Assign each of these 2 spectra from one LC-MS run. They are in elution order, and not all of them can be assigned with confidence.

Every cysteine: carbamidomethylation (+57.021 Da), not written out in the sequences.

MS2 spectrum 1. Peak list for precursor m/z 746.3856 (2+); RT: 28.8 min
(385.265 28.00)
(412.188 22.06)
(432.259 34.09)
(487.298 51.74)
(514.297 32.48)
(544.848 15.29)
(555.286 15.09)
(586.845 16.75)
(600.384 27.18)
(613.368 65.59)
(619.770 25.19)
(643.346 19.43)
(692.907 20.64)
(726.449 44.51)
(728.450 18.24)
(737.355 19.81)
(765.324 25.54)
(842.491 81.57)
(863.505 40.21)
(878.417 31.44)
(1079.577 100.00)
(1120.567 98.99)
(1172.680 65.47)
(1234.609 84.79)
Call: GSINDYNQIAQLR [0.98]
Mass error: +6.0 ppm; Precursor neutral mass: 1490.757 Da; Order not fixed by the main ion series: G1-I3, D5-Y6, A10-R13
Fragment assignments: 1120.567 -> y9 | 1234.609 -> y10 | 842.491 -> y7 | 487.298 -> y4 | 600.384 -> y5 | 728.450 -> y6

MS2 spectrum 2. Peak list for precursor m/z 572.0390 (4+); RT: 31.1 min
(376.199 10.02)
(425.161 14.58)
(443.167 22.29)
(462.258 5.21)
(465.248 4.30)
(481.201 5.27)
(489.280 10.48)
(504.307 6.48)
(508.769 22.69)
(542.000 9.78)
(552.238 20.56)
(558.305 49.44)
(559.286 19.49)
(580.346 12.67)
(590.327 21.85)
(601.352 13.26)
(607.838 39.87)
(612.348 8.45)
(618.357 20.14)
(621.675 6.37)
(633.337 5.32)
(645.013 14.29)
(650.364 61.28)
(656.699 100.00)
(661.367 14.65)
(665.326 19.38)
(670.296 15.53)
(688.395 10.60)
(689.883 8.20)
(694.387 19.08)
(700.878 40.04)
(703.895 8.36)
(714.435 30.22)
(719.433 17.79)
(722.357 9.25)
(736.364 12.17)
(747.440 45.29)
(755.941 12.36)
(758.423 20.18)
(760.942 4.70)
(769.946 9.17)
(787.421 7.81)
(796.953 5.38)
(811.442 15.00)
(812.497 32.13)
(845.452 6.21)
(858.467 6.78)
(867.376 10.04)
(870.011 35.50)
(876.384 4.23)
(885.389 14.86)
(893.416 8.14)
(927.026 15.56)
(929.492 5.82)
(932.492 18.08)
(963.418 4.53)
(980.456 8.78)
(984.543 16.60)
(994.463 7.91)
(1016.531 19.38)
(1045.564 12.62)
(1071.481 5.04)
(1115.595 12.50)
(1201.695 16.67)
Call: not identified
Precursor neutral mass: 2284.127 Da

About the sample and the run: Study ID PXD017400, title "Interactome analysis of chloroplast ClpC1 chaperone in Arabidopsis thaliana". The sample was sourced from Arabidopsis thaliana. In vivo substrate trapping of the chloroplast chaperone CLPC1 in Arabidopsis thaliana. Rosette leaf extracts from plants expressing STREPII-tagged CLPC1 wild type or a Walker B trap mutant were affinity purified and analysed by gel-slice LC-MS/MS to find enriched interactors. Recorded for this sample: material: rosette leaf, StrepTactin affinity eluate. The proteins were cleaved with trypsin. Instrument = Q Exactive.